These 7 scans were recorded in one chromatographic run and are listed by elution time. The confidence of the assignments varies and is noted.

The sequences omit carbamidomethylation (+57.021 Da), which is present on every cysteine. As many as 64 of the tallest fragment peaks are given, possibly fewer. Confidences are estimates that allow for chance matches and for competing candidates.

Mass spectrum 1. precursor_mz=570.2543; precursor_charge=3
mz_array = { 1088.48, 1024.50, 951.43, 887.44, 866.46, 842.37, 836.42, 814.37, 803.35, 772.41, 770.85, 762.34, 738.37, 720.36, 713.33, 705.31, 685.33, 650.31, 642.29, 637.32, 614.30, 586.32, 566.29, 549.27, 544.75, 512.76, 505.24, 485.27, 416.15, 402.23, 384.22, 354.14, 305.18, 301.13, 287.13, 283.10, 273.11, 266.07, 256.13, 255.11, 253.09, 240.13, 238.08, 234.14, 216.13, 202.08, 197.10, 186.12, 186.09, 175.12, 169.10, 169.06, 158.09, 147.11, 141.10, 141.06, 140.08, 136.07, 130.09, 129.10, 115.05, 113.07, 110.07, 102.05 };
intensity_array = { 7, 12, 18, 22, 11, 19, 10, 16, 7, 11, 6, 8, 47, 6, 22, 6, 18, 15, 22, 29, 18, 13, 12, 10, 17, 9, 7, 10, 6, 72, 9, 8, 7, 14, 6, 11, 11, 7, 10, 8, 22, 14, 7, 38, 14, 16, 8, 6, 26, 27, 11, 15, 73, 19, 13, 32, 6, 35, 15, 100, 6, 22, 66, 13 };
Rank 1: NANSAYHDSVTM[Oxidation]PASK
Reliability: 0.99
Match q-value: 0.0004
From protein: Small ribosomal subunit protein uS8 (rpsH, P49399)
Precursor neutral mass: 1707.741 Da
Peak annotations:
mz,ion
110.07,immonium H
129.10,y(1)-H2O
130.09,y(1)-NH3
136.07,immonium Y
141.10,int PA-CO
147.11,y(1)
158.09,a(2)
169.06,b(2)-NH3
169.10,int PA
186.09,b(2)
202.08,int NS
216.13,y(2)-H2O
234.14,y(2)
253.09,int HD
256.13,int PAS
283.10,b(3)-NH3
301.13,int YH
305.18,y(3)
384.22,y(4)-H2O
402.23,y(4)
416.15,int YHD
485.27,y(5)-CH4SO
512.76,y(10)-CH4SO++
544.75,y(10)++
549.27,y(5)
586.32,y(6)-CH4SO
650.31,y(6)
705.31,y(13)++
762.34,y(14)++
772.41,y(8)-CH4SO
836.42,y(8)
887.44,y(9)-CH4SO
951.43,y(9)
1024.50,y(10)-CH4SO
Looks chimeric with: GRDGGAGAAEKTAYVER [z=3] - y(1) 175.12, y(4) 566.29, y(5) 637.32, b(8) 642.29, b(9) 713.33, y(6) 738.37, b(10) 842.37, y(7) 866.46

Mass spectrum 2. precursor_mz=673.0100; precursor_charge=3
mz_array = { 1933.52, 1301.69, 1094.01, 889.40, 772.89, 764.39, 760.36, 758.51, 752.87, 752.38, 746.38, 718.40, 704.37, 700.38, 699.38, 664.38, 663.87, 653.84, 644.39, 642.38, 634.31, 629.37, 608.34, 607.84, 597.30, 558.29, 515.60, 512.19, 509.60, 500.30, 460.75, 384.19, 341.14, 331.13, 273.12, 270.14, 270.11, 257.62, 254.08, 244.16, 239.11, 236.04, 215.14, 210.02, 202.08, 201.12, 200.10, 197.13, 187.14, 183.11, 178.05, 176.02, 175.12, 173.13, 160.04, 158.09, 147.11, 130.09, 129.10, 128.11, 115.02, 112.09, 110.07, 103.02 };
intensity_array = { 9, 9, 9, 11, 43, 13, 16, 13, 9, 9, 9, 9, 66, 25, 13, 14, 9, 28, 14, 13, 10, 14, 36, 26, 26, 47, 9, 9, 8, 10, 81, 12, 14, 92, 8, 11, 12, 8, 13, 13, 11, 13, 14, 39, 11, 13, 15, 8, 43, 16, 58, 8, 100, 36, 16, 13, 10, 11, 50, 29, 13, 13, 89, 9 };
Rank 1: VTSNAHTLTGDGQAAVYRR
Reliability: 0.90
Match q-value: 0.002
From protein: Succinate dehydrogenase flavoprotein subunit (dhsA, Q9KZ90)
Precursor neutral mass: 2016.008 Da
Peak annotations:
mz,ion
110.07,immonium H
112.09,immonium R-NH3
158.09,y(1)-NH3
173.13,a(2)
175.12,y(1)
183.11,b(2)-H2O
201.12,b(2)
270.14,b(3)-H2O
273.12,int SNA
384.19,b(4)-H2O
460.75,y(8)++
597.30,y(11)++
653.84,y(12)++
664.38,y(5)
704.37,y(13)++
718.40,y(6)-NH3
764.39,y(14)-NH3++
772.89,y(14)++

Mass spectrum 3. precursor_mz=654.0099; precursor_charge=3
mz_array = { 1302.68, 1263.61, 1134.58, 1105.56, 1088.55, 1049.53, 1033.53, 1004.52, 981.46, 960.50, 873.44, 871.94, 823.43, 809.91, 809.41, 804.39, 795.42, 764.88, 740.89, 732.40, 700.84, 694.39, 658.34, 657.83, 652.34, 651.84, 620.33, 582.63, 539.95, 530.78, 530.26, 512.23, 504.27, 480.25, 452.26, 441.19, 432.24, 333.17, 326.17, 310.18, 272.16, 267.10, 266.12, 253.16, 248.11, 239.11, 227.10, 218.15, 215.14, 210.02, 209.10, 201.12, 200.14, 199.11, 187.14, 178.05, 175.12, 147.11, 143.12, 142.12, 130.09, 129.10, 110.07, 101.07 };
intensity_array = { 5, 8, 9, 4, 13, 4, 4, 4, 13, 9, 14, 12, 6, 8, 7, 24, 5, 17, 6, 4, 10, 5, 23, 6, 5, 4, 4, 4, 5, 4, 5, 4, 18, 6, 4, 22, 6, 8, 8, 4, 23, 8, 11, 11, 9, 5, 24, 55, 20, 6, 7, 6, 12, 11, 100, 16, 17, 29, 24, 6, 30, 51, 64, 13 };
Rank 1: TLGAHETSVRLHPEVDAK
Reliability: 0.99
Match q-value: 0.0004
From protein: Large ribosomal subunit protein bL9 (rplI, Q9X8U5)
Precursor neutral mass: 1959.008 Da
Peak annotations:
mz,ion
110.07,immonium H
129.10,y(1)-H2O
130.09,y(1)-NH3
147.11,y(1)
187.14,a(2)
199.11,int PE-CO
200.14,y(2)-H2O
201.12,y(2)-NH3
209.10,int AH
215.14,b(2)
218.15,y(2)
227.10,int PE
239.11,int HE-CO
266.12,int GAH
267.10,int HE
272.16,b(3)
326.17,int PEV
333.17,y(3)
432.24,y(4)
441.19,int PEVD
452.26,a(5)
480.25,b(5)
512.23,int PEVDA
582.63,y(16)+++
620.33,y(17)+++
651.84,b(12)++
652.34,b(12)++ iso1
658.34,y(6)
740.89,y(13)++
809.41,y(14)++
809.91,y(14)++ iso1
871.94,b(16)++
873.44,y(16)++
1302.68,b(12)

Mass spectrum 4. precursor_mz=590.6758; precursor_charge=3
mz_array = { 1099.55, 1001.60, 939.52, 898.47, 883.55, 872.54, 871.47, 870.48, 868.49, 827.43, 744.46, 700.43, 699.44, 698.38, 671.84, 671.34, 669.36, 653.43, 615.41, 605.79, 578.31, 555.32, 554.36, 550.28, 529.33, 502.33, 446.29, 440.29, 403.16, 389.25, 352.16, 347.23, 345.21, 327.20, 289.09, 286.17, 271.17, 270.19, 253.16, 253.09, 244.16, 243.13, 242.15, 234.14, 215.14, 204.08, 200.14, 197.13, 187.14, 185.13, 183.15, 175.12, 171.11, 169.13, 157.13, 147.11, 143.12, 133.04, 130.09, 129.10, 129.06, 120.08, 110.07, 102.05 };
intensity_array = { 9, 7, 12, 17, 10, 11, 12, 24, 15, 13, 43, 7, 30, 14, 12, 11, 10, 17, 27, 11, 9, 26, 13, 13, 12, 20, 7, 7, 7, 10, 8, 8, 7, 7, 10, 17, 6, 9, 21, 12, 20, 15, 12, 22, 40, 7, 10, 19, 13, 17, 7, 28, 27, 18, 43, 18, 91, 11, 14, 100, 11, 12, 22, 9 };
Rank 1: LRVADNTGAKEILTIR
Reliability: 0.99
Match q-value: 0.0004
From protein: Large ribosomal subunit protein uL14 (rplN, Q9L0D0)
Precursor neutral mass: 1769.006 Da
Peak annotations:
mz,ion
102.05,immonium E
175.12,y(1)
253.16,b(2)-NH3
270.19,b(2)
271.17,y(2)-NH3
389.25,y(3)
440.29,b(4)
502.33,y(4)
555.32,b(5)
578.31,b(11)++
615.41,y(5)
669.36,b(6)
744.46,y(6)
827.43,b(8)
870.48,a(9)
872.54,y(7)
898.47,b(9)

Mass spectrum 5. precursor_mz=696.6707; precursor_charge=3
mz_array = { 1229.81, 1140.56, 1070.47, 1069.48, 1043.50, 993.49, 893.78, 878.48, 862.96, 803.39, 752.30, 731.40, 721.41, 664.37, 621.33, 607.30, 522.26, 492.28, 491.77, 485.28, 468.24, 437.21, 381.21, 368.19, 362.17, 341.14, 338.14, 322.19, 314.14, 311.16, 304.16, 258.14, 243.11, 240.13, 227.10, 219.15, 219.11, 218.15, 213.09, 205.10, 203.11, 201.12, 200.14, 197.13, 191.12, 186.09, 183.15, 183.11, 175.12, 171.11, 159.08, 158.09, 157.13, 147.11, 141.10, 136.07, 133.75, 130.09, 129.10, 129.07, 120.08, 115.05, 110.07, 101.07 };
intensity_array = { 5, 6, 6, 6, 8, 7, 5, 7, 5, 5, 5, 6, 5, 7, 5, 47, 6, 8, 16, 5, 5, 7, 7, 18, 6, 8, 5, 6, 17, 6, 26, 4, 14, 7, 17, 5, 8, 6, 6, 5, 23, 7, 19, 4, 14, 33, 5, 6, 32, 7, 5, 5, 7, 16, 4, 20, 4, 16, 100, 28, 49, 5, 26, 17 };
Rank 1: AGGQVAFVDAEHALDPEYAK
Reliability: 0.90
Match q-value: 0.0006
From protein: Protein RecA (recA, O50487)
Precursor neutral mass: 2086.990 Da
Peak annotations:
mz,ion
101.07,a(2)
110.07,immonium H
115.05,int GG
120.08,immonium F
129.07,b(2)
129.10,y(1)-H2O
130.09,y(1)-NH3
136.07,immonium Y
147.11,y(1)
158.09,a(3)
171.11,int VA
186.09,b(3)
191.12,int AF-CO
200.14,y(2)-H2O
201.12,y(2)-NH3
213.09,int DP
218.15,y(2)
219.11,int AF
227.10,int PE
243.11,int GGQ
304.16,y(5)++
314.14,b(4)
322.19,int HAL
338.14,int AEH
362.17,int FVD
381.21,y(3)
437.21,int HALD
522.26,y(9)++
607.30,y(5)
1043.50,y(9)

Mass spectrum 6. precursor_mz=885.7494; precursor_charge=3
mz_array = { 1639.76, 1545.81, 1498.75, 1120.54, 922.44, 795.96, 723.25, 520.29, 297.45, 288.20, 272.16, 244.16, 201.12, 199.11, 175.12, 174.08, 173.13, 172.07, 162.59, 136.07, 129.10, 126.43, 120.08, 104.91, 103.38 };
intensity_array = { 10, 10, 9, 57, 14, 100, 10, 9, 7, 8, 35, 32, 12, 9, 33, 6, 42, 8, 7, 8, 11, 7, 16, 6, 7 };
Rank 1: TVESIREIGCFNEPTSWETMIR
Reliability: 0.90
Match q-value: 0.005
Precursor neutral mass: 2654.226 Da
Peak annotations:
mz,ion
120.08,immonium F
173.13,a(2)
175.12,y(1)
199.11,int PT
201.12,b(2)
288.20,y(2)
520.29,y(4)
922.44,y(7)
1120.54,y(9)

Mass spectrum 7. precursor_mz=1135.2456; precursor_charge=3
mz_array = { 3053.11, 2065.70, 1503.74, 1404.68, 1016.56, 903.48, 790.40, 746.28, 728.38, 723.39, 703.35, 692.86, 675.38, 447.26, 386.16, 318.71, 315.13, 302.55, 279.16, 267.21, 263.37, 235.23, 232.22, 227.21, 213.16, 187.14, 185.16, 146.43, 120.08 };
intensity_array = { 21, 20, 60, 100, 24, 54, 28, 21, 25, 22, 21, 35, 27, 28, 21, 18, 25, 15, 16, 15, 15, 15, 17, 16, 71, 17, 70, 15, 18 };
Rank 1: VLVFATGDRAEAATAAGADIVGSDELIDEVSKGR
Reliability: 0.60
Not ruled out: none of these 0.40
Precursor neutral mass: 3402.715 Da
Peak annotations:
mz,ion
120.08,immonium F
185.16,a(2)
213.16,b(2)
315.13,int AGAD
447.26,y(4)
675.38,y(6)
692.86,b(14)-H2O++
728.38,b(15)-H2O++
790.40,y(7)
903.48,y(8)
1016.56,y(9)
1404.68,y(13)
1503.74,y(14)

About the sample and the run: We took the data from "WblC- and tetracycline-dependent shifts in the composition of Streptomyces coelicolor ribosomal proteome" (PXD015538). Sample organism: Streptomyces coelicolor A3(2). The study tests whether the antibiotic-responsive transcription factor WblC (WhiB7) changes the protein composition of ribosomes during tetracycline stress in Streptomyces coelicolor. 70S ribosome fractions from untreated wild type, tetracycline-treated wild type and tetracycline-treated ΔwblC cells were compared by label-free quantitative proteomics. Sample conditions: strain: A3(2); material: 70S ribosome fraction; genotype: wblC deletion mutant; treatment: tetracycline; dose: 0.25 µg/ml; time: 2 h. Proteins were digested with trypsin. Instrument: Q Exactive; fragmentation: HCD.